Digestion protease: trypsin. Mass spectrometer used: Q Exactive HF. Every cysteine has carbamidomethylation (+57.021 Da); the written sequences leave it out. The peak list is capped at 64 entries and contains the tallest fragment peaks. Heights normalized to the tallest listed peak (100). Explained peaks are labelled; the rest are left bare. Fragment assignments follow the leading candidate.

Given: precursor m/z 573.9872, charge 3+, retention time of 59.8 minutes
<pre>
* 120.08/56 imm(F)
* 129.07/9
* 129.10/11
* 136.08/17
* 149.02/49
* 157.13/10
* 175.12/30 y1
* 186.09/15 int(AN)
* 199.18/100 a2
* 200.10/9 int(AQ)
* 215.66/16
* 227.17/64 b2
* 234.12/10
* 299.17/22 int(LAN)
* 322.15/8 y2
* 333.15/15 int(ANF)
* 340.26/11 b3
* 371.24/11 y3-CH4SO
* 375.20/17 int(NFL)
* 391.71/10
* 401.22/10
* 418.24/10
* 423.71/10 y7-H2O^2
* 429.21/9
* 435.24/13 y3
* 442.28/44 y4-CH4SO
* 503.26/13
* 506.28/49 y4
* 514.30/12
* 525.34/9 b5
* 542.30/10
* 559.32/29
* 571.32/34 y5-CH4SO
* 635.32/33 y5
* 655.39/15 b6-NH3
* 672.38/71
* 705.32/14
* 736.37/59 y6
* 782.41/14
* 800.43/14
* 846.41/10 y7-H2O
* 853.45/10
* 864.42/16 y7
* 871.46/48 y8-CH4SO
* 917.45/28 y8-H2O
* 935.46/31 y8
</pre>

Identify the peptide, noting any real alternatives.
#1 ILLANFLAQTEALM(+15.99)R 99%

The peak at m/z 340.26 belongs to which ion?
You are looking at b3 at m/z 340.26, which corresponds to the first 3 residues (ILL), charge 1+.

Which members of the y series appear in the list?
y1, y2, y3, y4, y5, y6, y7 and y8.

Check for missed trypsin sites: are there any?
Zero missed sites.